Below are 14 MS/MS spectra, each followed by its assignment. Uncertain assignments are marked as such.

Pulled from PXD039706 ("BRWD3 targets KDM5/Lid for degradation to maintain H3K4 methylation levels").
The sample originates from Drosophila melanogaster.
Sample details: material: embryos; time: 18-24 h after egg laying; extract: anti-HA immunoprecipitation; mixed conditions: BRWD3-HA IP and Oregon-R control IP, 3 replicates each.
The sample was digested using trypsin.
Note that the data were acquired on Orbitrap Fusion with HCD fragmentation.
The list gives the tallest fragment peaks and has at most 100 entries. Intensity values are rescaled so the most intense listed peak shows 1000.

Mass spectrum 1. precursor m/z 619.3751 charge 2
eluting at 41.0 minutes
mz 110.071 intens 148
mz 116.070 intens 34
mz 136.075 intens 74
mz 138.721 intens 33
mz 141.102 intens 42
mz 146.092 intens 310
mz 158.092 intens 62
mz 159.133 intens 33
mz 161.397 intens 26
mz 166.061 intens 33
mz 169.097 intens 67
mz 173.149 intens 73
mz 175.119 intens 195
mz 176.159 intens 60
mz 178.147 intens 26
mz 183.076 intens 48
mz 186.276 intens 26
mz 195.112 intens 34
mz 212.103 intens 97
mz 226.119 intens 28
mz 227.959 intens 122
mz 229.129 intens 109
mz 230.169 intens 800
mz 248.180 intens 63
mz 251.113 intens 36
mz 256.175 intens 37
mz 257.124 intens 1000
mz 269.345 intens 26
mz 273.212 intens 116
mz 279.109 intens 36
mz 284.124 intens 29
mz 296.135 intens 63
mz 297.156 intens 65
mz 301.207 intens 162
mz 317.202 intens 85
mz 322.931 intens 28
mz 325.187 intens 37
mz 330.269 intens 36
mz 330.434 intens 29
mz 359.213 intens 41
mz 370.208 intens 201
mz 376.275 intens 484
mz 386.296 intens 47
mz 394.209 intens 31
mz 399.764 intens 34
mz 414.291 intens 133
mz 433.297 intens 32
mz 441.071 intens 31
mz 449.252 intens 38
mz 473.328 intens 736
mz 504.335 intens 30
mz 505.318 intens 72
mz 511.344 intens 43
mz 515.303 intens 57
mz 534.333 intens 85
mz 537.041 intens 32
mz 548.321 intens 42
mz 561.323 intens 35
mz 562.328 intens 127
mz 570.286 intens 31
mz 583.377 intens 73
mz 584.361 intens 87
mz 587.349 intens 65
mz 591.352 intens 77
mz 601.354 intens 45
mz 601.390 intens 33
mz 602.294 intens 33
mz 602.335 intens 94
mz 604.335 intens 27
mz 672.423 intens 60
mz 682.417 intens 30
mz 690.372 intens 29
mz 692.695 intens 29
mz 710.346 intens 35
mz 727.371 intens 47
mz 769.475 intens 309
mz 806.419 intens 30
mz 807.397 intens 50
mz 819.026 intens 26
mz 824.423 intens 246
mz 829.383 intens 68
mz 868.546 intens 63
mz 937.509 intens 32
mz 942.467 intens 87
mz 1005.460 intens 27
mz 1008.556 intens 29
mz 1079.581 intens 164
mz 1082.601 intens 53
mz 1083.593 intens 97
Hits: no peptide assigned

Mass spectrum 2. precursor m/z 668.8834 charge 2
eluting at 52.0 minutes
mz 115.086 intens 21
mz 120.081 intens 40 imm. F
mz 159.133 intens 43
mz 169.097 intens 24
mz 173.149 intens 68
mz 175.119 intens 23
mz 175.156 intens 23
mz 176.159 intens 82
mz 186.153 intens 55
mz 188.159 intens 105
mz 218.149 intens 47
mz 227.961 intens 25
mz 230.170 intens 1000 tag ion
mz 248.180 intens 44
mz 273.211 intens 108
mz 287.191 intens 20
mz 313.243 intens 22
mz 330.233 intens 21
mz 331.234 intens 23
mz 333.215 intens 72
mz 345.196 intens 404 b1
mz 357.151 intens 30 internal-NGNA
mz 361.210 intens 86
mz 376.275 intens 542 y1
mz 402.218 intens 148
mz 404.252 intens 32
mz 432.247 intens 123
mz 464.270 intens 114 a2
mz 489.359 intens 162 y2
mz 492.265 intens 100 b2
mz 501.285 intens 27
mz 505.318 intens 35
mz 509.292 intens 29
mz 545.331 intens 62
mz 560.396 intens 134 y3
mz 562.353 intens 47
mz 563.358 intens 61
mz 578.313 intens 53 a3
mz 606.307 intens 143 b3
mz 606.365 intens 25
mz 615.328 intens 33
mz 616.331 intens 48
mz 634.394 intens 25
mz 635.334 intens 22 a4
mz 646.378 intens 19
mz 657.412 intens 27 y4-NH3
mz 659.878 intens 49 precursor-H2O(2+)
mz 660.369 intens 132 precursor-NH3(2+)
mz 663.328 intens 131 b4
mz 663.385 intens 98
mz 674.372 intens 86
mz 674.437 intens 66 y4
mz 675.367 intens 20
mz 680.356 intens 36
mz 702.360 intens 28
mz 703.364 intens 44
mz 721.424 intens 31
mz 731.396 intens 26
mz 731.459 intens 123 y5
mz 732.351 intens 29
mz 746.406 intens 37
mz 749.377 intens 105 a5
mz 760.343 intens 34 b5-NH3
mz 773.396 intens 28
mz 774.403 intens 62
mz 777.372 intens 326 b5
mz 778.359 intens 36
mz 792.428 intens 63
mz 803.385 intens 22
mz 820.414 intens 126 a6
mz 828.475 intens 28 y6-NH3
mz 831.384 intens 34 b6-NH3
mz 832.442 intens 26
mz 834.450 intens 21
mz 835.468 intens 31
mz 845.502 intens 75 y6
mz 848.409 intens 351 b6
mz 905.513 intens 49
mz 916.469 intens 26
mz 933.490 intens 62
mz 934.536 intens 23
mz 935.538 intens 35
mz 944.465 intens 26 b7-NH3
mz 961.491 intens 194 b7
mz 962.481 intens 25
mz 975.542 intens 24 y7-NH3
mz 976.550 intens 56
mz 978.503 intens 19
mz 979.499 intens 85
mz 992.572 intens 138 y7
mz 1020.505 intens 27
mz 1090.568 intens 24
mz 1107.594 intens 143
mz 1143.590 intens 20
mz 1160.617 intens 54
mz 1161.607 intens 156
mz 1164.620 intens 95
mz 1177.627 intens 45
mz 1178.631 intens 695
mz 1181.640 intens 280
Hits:
- [+229.1629]-DFNGNAIK[+229.1629] | 95%

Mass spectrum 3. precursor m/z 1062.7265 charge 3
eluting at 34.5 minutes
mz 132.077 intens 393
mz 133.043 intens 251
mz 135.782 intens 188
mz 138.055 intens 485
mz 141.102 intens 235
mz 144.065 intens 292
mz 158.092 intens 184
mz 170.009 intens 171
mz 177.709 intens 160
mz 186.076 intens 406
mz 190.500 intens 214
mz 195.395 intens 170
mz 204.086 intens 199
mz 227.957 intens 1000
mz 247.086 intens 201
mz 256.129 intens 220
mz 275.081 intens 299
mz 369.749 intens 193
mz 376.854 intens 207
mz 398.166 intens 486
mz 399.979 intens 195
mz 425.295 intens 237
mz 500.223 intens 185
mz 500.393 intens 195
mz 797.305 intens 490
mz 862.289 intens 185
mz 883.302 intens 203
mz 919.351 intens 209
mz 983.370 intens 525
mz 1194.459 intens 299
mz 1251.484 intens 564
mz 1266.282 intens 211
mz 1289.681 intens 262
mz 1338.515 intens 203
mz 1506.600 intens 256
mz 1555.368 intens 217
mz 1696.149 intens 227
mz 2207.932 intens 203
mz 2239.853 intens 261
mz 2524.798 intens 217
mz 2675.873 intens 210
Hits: no peptide assigned

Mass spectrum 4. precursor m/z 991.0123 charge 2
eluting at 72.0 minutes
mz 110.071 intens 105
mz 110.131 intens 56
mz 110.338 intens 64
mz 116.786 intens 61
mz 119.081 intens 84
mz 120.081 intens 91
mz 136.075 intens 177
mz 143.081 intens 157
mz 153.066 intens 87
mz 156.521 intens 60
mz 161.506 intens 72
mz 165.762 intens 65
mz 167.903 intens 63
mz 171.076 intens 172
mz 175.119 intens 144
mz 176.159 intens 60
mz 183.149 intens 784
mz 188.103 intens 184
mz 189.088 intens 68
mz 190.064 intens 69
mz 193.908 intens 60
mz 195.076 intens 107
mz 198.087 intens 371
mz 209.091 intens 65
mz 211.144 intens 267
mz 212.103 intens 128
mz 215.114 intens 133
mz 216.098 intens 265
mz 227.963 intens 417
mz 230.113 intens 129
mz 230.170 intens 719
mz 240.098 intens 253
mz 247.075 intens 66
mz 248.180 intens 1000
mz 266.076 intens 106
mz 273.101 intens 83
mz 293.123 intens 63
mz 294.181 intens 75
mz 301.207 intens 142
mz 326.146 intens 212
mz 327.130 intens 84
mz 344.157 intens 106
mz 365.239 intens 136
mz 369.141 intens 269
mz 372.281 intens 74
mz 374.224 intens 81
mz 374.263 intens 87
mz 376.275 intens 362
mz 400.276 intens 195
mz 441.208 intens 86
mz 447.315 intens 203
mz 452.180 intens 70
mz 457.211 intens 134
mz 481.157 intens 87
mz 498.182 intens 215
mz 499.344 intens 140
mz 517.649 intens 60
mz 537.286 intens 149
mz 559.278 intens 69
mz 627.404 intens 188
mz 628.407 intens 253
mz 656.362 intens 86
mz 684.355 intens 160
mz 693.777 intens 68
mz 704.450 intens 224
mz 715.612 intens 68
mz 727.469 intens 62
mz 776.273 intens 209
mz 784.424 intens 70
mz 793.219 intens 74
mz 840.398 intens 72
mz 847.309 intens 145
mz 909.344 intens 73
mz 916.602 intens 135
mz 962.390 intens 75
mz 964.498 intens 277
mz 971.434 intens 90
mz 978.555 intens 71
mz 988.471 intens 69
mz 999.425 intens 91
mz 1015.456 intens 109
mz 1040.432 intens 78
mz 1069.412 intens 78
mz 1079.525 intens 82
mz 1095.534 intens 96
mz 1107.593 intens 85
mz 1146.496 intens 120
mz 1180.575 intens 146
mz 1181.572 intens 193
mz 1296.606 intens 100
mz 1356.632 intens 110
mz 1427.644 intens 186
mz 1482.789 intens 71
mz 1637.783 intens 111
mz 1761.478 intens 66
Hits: unassigned

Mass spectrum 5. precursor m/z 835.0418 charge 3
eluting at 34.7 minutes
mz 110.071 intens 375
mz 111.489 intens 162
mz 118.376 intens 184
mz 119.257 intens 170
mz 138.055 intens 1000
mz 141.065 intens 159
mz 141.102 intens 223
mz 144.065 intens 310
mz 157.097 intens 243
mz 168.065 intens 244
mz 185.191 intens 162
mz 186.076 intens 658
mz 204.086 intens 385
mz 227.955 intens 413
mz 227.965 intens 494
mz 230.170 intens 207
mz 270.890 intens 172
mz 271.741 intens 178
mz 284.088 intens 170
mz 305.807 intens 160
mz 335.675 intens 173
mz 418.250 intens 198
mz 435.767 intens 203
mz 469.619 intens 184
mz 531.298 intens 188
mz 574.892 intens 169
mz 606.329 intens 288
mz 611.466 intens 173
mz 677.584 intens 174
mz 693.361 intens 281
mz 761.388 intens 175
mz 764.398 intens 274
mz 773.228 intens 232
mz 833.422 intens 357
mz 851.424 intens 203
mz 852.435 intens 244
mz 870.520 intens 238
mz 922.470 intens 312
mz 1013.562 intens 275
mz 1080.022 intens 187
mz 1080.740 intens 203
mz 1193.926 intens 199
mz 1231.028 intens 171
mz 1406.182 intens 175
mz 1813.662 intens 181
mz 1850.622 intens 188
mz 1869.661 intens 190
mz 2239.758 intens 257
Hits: no reliable match

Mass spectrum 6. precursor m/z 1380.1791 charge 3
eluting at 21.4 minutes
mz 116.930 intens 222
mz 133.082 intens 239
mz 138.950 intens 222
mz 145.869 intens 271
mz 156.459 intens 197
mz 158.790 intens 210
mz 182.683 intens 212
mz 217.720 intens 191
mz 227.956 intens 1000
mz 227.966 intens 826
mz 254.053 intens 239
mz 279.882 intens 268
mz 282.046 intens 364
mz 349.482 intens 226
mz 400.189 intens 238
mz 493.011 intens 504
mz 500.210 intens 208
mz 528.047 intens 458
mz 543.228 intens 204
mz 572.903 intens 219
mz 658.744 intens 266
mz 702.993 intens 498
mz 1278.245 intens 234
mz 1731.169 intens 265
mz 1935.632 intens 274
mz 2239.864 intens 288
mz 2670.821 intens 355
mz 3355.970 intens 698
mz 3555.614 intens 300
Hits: unknown

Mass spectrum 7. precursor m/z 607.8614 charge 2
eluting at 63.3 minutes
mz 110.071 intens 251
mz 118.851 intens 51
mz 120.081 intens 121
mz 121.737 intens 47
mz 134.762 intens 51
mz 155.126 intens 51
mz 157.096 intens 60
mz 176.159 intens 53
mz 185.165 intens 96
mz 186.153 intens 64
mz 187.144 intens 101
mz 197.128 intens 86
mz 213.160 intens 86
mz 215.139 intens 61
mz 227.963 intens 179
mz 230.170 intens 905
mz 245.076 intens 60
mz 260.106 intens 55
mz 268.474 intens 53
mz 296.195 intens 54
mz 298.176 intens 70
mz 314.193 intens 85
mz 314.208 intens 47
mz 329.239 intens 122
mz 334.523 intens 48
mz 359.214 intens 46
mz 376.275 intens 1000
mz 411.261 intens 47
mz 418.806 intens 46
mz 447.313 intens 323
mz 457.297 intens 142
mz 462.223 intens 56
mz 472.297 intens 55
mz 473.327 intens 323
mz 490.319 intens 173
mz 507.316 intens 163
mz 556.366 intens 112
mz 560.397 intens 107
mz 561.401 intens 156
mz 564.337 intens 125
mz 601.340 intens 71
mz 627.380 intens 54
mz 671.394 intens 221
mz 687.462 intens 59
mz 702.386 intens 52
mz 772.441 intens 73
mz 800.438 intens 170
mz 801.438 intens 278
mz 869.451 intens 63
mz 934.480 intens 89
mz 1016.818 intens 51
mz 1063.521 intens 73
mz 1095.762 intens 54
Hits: no peptide assigned

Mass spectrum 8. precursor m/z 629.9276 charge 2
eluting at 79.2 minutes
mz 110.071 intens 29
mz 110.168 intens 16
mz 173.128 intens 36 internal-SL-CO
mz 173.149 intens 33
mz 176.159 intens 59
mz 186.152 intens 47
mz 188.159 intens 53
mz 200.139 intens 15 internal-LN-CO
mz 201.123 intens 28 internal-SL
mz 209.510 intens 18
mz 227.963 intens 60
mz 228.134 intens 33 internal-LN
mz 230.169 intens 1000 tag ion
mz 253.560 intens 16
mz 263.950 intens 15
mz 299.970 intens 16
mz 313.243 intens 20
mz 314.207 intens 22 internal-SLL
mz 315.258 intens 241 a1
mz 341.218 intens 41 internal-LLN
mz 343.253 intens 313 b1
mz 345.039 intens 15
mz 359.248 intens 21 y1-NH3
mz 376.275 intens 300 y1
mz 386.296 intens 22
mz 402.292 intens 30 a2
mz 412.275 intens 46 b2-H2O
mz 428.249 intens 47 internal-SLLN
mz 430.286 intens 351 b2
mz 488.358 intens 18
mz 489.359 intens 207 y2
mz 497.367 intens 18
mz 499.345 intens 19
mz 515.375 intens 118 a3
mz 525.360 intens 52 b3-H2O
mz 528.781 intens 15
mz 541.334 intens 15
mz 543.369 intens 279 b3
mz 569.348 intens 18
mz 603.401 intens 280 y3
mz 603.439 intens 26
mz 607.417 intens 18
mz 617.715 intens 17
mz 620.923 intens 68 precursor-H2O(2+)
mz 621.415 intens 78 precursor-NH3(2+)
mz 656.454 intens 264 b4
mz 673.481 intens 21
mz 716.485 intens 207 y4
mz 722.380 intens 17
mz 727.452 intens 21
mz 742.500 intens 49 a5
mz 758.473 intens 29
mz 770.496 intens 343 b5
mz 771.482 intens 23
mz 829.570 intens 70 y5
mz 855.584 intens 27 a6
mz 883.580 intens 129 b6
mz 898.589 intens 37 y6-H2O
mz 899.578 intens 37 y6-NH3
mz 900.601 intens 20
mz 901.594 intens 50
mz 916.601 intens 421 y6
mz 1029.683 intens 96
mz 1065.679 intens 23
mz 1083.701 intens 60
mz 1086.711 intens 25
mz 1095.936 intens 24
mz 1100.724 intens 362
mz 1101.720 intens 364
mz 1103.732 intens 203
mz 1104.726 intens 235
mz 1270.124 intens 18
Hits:
- [+229.1629]-ISLLNLK[+229.1629] | 70%
- [+229.1629]-ISILNLK[+229.1629] | 20%
These differ only by I and L, which have the same mass.

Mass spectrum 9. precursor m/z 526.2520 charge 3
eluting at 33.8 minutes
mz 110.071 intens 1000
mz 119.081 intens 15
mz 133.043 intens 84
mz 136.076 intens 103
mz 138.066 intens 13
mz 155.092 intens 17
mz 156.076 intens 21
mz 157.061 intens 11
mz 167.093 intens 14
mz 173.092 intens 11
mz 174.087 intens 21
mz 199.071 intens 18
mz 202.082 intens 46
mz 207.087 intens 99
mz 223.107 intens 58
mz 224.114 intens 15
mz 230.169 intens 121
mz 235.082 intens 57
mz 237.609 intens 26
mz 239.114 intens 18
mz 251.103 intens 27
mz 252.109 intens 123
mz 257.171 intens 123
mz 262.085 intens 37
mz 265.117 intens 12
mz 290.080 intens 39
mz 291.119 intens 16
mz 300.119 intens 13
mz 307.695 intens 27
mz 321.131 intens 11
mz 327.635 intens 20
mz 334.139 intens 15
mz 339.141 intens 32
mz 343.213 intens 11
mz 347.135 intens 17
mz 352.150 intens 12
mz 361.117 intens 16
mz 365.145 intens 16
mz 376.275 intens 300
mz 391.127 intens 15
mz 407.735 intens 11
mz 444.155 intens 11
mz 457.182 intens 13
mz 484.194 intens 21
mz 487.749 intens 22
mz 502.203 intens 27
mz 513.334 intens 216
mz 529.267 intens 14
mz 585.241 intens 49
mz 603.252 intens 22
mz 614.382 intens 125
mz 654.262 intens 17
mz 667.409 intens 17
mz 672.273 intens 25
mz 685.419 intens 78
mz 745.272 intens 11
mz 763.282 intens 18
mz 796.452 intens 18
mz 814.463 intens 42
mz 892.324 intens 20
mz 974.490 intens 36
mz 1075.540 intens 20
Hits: unknown

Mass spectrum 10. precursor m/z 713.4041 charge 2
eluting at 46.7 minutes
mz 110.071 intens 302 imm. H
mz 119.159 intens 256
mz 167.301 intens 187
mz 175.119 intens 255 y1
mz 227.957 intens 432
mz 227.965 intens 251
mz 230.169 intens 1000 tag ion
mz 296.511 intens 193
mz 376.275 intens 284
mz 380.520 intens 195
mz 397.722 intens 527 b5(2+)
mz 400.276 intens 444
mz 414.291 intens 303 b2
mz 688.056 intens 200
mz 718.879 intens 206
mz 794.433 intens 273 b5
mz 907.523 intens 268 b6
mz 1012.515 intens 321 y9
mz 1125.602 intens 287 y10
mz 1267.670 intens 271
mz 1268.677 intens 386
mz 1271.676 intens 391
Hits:
- [+229.1629]-ALHNELLSSGR | 85%
- something else | 15%

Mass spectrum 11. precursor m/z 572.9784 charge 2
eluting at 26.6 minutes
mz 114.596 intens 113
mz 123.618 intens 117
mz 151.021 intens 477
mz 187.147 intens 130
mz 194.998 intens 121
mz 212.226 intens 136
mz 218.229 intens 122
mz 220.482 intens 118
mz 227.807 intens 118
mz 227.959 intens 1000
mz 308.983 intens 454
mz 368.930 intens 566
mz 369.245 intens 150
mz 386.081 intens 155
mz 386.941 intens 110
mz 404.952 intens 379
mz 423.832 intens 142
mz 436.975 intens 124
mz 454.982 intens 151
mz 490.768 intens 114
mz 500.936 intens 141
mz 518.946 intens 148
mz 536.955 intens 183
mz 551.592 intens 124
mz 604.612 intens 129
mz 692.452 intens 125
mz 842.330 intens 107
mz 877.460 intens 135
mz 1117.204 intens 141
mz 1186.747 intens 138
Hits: no peptide assigned

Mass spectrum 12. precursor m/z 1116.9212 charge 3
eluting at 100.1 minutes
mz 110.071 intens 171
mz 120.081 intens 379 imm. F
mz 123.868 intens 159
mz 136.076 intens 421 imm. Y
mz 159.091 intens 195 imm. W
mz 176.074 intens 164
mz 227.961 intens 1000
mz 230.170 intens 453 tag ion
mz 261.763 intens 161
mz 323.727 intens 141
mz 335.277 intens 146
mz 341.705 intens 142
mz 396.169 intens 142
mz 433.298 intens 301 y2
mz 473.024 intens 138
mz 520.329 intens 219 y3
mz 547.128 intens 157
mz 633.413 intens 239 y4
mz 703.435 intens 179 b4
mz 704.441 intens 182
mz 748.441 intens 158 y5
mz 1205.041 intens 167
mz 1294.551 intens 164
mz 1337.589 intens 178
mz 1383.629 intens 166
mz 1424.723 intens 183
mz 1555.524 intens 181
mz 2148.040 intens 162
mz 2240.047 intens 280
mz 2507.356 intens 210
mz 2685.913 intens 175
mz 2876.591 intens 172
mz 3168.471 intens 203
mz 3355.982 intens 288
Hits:
- [+229.1629]-FNVLSQGSTNFAYTSPWSASILDLSGK[+229.1629] | 60%
- something else | 40%

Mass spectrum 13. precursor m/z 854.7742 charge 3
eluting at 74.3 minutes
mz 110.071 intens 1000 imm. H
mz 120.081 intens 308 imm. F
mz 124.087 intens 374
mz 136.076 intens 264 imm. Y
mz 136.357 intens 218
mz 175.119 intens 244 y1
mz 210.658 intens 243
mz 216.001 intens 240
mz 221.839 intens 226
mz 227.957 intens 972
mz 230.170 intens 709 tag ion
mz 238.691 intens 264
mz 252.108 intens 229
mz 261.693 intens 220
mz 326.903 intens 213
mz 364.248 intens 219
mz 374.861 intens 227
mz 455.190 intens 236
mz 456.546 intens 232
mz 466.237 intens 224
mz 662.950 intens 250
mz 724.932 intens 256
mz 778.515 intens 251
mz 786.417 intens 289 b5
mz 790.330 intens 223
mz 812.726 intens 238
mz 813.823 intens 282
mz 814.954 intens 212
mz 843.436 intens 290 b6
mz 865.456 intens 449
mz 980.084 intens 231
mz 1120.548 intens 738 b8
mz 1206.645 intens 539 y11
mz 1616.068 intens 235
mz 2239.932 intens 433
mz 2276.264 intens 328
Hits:
- [+229.1629]-LEAQDGYNHVTDIFATNVVAR | 75%
- something else | 25%

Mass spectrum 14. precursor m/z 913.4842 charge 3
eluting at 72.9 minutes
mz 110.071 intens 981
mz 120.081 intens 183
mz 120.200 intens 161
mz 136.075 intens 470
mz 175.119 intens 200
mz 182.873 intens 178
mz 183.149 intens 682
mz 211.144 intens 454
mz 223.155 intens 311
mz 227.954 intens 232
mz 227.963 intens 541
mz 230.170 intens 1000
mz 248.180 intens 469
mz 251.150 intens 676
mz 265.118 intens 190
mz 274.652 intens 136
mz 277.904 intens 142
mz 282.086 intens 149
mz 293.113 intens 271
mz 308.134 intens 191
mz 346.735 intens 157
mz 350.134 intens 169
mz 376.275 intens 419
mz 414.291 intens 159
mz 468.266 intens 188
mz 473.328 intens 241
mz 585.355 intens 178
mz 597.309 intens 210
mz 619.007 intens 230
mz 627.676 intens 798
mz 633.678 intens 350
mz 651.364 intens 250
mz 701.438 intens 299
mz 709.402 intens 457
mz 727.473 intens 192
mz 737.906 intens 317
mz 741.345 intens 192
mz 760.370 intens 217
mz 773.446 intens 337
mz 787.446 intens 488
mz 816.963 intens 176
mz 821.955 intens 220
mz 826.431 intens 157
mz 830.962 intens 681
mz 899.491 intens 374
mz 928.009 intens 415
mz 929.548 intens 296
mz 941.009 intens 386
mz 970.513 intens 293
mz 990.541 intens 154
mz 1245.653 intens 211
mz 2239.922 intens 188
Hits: no confident match